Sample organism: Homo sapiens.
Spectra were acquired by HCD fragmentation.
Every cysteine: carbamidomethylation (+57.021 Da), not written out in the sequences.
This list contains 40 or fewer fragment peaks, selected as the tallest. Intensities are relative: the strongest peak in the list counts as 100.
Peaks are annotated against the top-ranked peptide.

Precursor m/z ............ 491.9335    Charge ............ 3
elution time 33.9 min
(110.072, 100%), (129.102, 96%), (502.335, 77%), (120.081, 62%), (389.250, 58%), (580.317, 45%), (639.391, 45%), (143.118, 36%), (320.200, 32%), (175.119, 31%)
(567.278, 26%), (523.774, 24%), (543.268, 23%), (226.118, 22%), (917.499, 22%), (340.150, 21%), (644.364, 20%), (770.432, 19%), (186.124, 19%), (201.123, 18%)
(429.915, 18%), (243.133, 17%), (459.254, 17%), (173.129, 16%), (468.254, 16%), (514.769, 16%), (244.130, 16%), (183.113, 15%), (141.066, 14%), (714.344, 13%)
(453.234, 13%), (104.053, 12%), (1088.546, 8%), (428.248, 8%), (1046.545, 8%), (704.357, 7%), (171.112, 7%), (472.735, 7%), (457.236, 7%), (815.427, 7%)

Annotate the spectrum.
175.12 y1 +R, 389.25 y3 +LT, 502.34 y4 +I, 639.39 y5 +H, 320.20 y5(2+), 770.43 y6 +M, 917.50 y7 +F, 459.25 y7(2+), 1046.55 y8 +E, 523.77 y8(2+), 580.32 y9(2+) +L, 644.36 y10(2+) +K, 429.92 y10(3+), 468.25 y11(3+) +D, 428.25 b4, 704.36 b6 +EF, 186.12 y3-H2O(2+), 514.77 y8-H2O(2+), 243.13 int LE, 244.13 int DK, 104.05 immonium M, 110.07 immonium H, 120.08 immonium F

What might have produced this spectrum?
ADKLEFMHILTR, 0.99